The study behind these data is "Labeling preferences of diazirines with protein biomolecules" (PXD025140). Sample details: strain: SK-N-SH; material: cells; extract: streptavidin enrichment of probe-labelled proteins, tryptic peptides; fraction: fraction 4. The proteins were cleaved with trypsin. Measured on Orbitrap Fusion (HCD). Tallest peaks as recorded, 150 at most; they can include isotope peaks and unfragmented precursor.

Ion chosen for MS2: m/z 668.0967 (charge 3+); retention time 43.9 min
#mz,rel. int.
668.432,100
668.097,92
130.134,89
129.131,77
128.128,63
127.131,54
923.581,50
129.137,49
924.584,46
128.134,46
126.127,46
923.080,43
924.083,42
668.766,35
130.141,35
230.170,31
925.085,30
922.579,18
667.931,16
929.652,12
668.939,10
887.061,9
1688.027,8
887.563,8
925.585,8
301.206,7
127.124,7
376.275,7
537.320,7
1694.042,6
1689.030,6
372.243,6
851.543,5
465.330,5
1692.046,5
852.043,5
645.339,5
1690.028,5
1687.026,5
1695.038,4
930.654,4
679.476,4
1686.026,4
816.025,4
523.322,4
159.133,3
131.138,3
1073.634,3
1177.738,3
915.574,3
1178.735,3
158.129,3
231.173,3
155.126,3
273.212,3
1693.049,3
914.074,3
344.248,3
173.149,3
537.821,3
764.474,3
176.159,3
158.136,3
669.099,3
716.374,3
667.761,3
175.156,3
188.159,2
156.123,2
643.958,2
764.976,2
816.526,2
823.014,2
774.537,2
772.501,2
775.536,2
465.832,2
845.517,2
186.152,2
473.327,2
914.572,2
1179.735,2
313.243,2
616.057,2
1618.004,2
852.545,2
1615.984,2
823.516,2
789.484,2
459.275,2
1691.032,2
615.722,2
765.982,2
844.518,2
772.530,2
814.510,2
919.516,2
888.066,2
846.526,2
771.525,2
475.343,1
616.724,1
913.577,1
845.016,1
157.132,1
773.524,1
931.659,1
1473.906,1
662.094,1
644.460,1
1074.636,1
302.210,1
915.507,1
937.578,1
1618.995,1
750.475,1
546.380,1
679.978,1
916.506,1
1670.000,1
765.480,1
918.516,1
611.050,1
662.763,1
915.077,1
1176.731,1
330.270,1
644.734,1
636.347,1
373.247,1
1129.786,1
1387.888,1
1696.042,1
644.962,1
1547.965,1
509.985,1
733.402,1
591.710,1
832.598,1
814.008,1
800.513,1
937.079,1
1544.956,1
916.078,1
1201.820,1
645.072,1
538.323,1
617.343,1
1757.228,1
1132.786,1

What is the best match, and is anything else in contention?
[TMT6plex]-AASGEAK[TMT6plex]PK[TMT6plex]VK[TMT6plex]
Certainty: high

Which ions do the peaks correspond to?
- reporter ion, 126.127
- reporter ion, 127.124
- reporter ion, 127.131
- reporter ion, 128.128
- reporter ion, 128.134
- reporter ion, 129.131
- reporter ion, 129.137
- reporter ion, 130.134
- reporter ion, 130.141
- reporter ion, 131.138
- cleaved tag, 230.170
- cleaved tag isotope, 231.173
- a1, 273.212
- b1, 301.206
- b1 isotope, 302.210
- a2, 344.248
- b2, 372.243
- b2 isotope, 373.247
- y1, 376.275
- b3, 459.275
- y4++, 465.330
- y4++ isotope, 465.832
- y2, 475.343
- b7++, 537.320
- b7++ isotope, 537.821
- b7++ 2nd isotope, 538.323
- a5, 617.343
- y5++, 643.958
- y5++ isotope, 644.460
- y5++ 2nd isotope, 644.962
- b5, 645.339
- precursor-H2O+++, 662.094
- precursor+++, 668.097
- precursor+++ isotope, 668.432
- precursor+++ 2nd isotope, 668.766
- precursor+++ 3rd isotope, 669.099
- y6++, 679.476
- y6++ isotope, 679.978
- b6, 716.374
- b9++, 764.474
- b9++ isotope, 764.976
- b9++ 2nd isotope, 765.480
- b9++ 3rd isotope, 765.982
- y8++, 772.501
- b10++, 814.008
- b10++ isotope, 814.510
- y9++, 816.025
- y9++ isotope, 816.526
- y3, 832.598
- y10++, 851.543
- y10++ isotope, 852.043
- y10++ 2nd isotope, 852.545
- y4, 929.652
- y4 isotope, 930.654
- y4 2nd isotope, 931.659
- b7, 1073.634
- b7 isotope, 1074.636

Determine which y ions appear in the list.
y1, y2, y3, y4, y5, y6, y8, y9 and y10.

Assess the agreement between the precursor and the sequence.
The mass error is -3.7 ppm, as the calculated m/z is 668.0992.